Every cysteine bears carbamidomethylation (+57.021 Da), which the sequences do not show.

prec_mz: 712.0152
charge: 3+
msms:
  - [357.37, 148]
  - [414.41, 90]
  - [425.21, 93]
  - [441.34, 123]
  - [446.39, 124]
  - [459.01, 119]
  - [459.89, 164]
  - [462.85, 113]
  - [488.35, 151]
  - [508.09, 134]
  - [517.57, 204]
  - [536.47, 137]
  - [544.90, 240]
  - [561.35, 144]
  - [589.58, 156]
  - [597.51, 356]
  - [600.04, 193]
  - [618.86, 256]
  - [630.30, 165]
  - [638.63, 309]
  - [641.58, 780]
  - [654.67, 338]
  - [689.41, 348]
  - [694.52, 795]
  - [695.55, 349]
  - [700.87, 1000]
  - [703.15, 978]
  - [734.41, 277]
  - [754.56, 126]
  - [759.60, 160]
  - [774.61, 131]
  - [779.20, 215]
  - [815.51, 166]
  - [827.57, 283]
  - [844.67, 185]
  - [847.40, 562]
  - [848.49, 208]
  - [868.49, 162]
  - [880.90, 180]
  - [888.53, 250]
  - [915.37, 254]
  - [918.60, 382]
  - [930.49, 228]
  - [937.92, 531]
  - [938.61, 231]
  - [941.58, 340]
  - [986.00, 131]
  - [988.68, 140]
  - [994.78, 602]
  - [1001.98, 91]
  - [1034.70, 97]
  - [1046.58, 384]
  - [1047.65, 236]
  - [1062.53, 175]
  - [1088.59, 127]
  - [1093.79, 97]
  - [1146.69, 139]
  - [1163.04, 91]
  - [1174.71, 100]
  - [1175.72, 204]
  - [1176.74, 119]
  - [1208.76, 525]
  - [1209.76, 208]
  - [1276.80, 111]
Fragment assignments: [(488.35, "y4"), (827.57, "y7"), (414.41, "y7 2+"), (941.58, "y8"), (1088.59, "y9"), (544.90, "y9 2+"), (700.87, "y12 2+"), (734.41, "b5"), (847.40, "b6"), (918.60, "b7"), (459.89, "b7 2+"), (1046.58, "b8"), (597.51, "b9 2+"), (654.67, "b10 2+"), (880.90, "b14 2+"), (937.92, "b15 2+"), (994.78, "b16 2+"), (357.37, "y6 2+ or y3-NH3"), (848.49, "b6 isotope"), (1047.65, "b8 isotope")]
Putative IDs: {"RMEWMLAQFNNPQNNIK": 0.99}
Elemental formula: C93H144N28O26S2 | Matched intensity: 40% | Cleavages seen: 10 of 16

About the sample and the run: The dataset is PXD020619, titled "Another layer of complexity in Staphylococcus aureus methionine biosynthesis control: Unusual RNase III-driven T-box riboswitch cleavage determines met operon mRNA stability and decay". The specimen is from Staphylococcus aureus subsp. aureus str. Newman. Conditions of this sample: strain: Newman; material: cells; medium: chemically defined medium without methionine; treatment: methionine addition after methionine deprivation; dose: 10 mM methionine. Digestion enzyme: trypsin. The fragment scans are low resolution (about ±0.5 m/z).